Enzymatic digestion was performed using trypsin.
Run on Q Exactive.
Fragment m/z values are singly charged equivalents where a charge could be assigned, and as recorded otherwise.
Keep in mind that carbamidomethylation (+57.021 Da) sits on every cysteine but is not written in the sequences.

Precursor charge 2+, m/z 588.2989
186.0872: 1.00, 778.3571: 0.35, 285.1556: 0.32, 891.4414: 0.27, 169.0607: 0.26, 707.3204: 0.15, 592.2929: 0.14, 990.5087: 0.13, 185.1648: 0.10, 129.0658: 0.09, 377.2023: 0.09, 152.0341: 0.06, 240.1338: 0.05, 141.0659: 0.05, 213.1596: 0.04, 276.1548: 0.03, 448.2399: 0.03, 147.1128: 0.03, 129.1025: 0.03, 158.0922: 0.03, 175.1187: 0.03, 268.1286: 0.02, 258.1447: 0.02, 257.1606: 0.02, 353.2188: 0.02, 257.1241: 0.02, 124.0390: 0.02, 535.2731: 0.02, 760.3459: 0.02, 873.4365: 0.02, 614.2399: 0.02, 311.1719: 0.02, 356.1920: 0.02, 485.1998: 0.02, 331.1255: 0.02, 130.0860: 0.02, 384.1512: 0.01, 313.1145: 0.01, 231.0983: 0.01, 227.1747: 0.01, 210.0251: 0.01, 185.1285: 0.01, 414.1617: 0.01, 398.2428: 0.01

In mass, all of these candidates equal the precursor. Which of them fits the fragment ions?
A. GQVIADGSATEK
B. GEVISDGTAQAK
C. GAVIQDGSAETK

Candidate A, GQVIADGSATEK. Compare the matched b and y ions: 13 for A, 1 for B and 7 for C.

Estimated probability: 99%
Explained peaks: 129.1025 [y1-H2O], 130.0860 [y1-NH3], 147.1128 [y1], 158.0922 [a2], 169.0607 [b2-NH3], 185.1285 [internal IA], 185.1648 [internal VI-CO], 186.0872 [b2], 213.1596 [internal VI], 231.0983 [internal TE], 257.1606 [a3], 258.1447 [y2-H2O], 268.1286 [b3-NH3], 276.1548 [y2], 285.1556 [b3], 331.1255 [internal ADGS], 377.2023 [y3], 398.2428 [b4], 448.2399 [y4], 535.2731 [y5], 592.2929 [y6], 707.3204 [y7], 760.3459 [y8-H2O], 778.3571 [y8], 873.4365 [y9-H2O], 891.4414 [y9], 990.5087 [y10]